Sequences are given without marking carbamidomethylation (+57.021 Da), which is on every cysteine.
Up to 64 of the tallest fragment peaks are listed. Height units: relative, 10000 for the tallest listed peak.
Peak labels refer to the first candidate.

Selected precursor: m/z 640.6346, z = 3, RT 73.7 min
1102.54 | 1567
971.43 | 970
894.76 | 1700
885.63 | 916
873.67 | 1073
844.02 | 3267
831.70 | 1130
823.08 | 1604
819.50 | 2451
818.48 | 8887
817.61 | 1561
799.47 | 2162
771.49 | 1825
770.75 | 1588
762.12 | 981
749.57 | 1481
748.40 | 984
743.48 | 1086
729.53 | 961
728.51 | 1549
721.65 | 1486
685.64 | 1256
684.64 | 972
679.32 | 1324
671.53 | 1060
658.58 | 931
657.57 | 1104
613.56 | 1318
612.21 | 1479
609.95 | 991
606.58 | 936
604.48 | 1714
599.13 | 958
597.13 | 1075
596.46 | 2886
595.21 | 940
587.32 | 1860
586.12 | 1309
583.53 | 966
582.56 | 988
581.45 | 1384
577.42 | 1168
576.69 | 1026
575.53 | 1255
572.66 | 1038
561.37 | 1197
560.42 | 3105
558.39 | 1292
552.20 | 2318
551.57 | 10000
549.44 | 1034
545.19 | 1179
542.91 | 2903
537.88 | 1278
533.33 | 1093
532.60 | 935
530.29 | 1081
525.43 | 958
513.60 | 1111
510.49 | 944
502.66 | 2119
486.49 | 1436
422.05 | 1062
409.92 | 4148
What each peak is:
ion	m/z
y7 2+	409.92
b9 2+	486.49
y4	551.57
b10 2+	552.20
y10 2+	597.13
b6	657.57
b13 2+	685.64
y6	721.65
b7	728.51
b7 isotope	729.53
b14 2+	749.57
y7 or y15 2+	818.48
b15 2+	823.08
b16 2+	873.67
b9	971.43
b10	1102.54
ID: HM[Oxidation]GMIAADQMPGLQFTR, low, 50%; or HMGM[Oxidation]IAADQMPGLQFTR, low, 45%

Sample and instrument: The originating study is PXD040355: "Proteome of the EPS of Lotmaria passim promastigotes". The study characterises the protein composition of extracellular polymeric substances (EPS) with extracellular vesicles secreted by promastigotes of the honeybee trypanosomatid parasite Lotmaria passim. EPS from late-log cultures was collected by ultracentrifugation and profiled by LC-MS/MS, and the protein list was compared with published vesicle proteomes of other trypanosomatids. Sample conditions: organism: Lotmaria passim; material: extracellular polymeric substances with extracellular vesicles from promastigotes; time: late-log phase; extract: 100,000 x g ultracentrifugation pellet, in-gel trypsin digest. Digestion was done with trypsin. Mass spectrometer: LTQ Orbitrap Velos. Fragmentation method: CID. Low-resolution MS/MS; allow 0.5 m/z on fragment masses.